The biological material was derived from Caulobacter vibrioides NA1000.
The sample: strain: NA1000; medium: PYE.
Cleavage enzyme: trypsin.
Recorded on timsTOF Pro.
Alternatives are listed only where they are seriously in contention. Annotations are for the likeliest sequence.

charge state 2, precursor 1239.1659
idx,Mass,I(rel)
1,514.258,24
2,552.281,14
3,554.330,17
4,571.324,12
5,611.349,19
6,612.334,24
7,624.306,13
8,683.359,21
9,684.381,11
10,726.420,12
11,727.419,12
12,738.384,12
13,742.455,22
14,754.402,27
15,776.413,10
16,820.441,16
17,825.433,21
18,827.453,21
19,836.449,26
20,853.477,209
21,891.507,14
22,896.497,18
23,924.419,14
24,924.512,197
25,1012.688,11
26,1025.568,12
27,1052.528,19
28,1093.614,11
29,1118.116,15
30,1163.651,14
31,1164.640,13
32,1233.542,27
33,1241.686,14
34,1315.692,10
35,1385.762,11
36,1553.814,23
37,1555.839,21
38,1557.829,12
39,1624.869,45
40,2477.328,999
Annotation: y8 (776.413), y17 (1553.814), y18 (1624.869), y24^2 (1118.116), b5 (612.334), b6 (683.359), b7 (754.402), b8 (853.477), b9 (924.512), b12 (1163.651), b8-NH3 (836.449), precursor (2477.328)
Match: LEQLQAAVAPAATN[Ammonia-loss]GAVLATGETLGK
Match confidence: very low